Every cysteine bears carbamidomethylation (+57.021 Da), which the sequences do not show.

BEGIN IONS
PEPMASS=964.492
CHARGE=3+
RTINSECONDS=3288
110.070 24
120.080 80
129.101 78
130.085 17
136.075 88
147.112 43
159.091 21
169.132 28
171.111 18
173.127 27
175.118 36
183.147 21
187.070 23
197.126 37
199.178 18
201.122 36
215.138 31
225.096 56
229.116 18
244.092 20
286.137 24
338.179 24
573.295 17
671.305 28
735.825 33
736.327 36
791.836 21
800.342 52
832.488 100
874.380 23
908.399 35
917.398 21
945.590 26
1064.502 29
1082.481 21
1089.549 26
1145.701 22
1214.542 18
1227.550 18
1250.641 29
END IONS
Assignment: SHLGRPTEGEYNEEFSLLPVVNYLK
Chance of being right: 90%
Mods: none
Formula: C131H199N33O41
Calculated mass: 2890.4501 Da
Precursor neutral mass: 2890.454 Da
Termini: one end was not made by the enzyme
Residues the ladder does not order: S1-H2, G4-E10, P19-L24
Ions assigned:
110.07: imm. H
120.08: imm. F
129.10: y1-H2O
130.09: y1-NH3
136.08: imm. Y
147.11: y1
169.13: internal PV-CO
171.11: internal LG
173.13: internal SL-CO
187.07: internal EG
197.13: internal PV
201.12: internal SL
225.10: b2
244.09: internal NE
338.18: b3
573.30: internal PVVNY
671.31: b12(2+)
735.83: b13(2+)
736.33: b13(2+) 13C
791.84: b14-NH3(2+)
800.34: b14(2+)
832.49: y7
908.40: b16-H2O(2+)
917.40: b16(2+)
1064.50: b10
1145.70: y10
1227.55: b11

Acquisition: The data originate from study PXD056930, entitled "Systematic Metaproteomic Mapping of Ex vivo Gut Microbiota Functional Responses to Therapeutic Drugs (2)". The sample: organism: human gut metagenome; material: feces (ex vivo cultured gut microbiota). Proteolytic enzyme: trypsin. Instrument: Orbitrap Exploris 480, HCD.